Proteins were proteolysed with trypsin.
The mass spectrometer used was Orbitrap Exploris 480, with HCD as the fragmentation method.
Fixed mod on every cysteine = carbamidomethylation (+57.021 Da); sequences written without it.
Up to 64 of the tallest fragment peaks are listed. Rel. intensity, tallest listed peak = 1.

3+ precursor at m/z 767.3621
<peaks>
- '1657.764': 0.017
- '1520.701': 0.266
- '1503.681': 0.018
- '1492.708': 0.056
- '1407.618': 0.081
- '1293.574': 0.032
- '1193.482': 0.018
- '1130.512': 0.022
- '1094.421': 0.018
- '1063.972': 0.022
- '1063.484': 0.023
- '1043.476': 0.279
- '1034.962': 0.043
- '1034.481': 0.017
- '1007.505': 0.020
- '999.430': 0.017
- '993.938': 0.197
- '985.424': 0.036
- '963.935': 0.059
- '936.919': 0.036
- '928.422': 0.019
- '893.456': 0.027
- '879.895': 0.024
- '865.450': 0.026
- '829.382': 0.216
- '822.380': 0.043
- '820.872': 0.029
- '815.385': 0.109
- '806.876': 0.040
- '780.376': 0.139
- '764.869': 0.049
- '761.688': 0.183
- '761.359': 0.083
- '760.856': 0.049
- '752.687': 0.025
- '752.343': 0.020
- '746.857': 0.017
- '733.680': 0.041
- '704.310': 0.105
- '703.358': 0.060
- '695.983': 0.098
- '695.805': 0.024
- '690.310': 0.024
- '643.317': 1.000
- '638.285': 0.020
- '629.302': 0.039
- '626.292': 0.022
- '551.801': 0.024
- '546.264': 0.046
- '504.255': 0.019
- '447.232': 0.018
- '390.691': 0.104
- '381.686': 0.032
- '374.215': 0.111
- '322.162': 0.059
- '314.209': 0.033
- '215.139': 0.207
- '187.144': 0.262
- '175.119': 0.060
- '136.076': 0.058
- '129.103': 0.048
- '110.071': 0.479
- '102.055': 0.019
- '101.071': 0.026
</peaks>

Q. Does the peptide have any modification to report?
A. No, there is none to report.

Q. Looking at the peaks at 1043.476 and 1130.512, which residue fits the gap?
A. gap=87.036; residue=serine (S); residue mass=87.032

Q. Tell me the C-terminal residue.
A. Arginine, written R.

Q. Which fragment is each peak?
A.
101.071: Imm-Q
110.071: Imm-H
136.076: Imm-Y
175.119: y1
187.144: a2
215.139: b2
314.209: b3
322.162: y6^2+
374.215: y3
381.686: y7-H2O^2+
390.691: y7^2+
447.232: y8^2+
504.255: y9^2+
546.264: y5
626.292: y6-NH3
629.302: y11^2+
638.285: b11-H2O^2+
643.317: y6
695.805: b12-NH3^2+
695.983: y18^3+
704.310: b12^2+
733.680: y19^3+
752.343: b13-NH3^2+
760.856: b13^2+
761.359: precursor-H2O^3+
761.688: precursor-NH3^3+
764.869: y13^2+
780.376: y7
820.872: b14-NH3^2+
822.380: y14^2+
829.382: b14^2+
879.895: y15^2+
893.456: y8
936.919: y16^2+
963.935: b17^2+
985.424: y17-NH3^2+
993.938: y17^2+
1007.505: y9
1034.962: y18-NH3^2+
1043.476: b9
1063.484: b19^2+
1130.512: b10
1293.574: b11
1407.618: b12
1492.708: a13
1503.681: b13-NH3
1520.701: b13
1657.764: b14

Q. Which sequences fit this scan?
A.
1. TLVNNDDRDSYNLHPGDAQR (confidence 99%)